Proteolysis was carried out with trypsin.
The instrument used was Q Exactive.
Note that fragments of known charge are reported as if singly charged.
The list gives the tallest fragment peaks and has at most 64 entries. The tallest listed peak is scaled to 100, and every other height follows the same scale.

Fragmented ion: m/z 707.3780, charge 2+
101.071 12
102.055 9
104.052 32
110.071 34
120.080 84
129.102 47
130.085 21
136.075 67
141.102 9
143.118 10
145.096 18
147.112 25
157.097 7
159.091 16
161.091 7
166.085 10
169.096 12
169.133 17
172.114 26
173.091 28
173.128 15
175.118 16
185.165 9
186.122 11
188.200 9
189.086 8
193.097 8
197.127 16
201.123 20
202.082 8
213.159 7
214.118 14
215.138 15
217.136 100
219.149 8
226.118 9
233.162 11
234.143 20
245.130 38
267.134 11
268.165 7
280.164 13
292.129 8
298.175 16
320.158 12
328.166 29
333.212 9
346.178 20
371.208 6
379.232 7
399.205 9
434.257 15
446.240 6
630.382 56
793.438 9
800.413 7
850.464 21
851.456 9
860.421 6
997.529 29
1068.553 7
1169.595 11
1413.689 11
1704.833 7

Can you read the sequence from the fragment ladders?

With m/z 707.3780 and charge 2+, the precursor has a neutral mass of 1412.741 Da.

The y ions, taken from the C-terminus, build up from water plus a proton (19.018):
y1 147.112: +128.094 = K
y2 234.143: +87.031 = S
y3 333.212: +99.069 = V
y4 434.257: +101.045 = T
y6 630.382: +196.125 = a gap, perhaps P + V
y7 793.438: +163.056 = Y
y8 850.464: +57.026 = G
y9 997.529: +147.065 = F
y10 1068.553: +71.024 = A
Gap between the last y ion and the whole peptide (MH+): 345.20 = residues not identified by this step

Start at 1.007 (a proton) and follow the b series from the N-terminus:
b2 245.130: +244.123 = a gap, perhaps F + P, or L/I + M
b3 346.178: +101.048 = T

These steps get as far as <244.123>TAFGY<196.125>TVSK, leaving the gaps open.

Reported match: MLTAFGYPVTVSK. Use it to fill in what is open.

Gap 244.123 -> ML (244.125)
Gap 196.125 -> PV (196.121)
Its calculated mass is 1412.737 Da, and the precursor gives 1412.741.

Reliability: firm
Fragment matches: imm M 104.052; imm F 120.080; y1-H2O 129.102; y1-NH3 130.085; imm Y 136.075; internal TA-CO 145.096; y1 147.112; internal PV-CO 169.133; internal TA 173.091; internal VT-CO 173.128; internal PV 197.127; internal VT 201.123; internal LT 215.138; a2 217.136; y2 234.143; b2 245.130; internal PVT-H2O 280.164; internal PVT 298.175; internal TAF 320.158; b3-H2O 328.166; y3 333.212; b3 346.178; b4-H2O 399.205; y4 434.257; y6 630.382; y7 793.438; y8 850.464; y9 997.529; y10 1068.553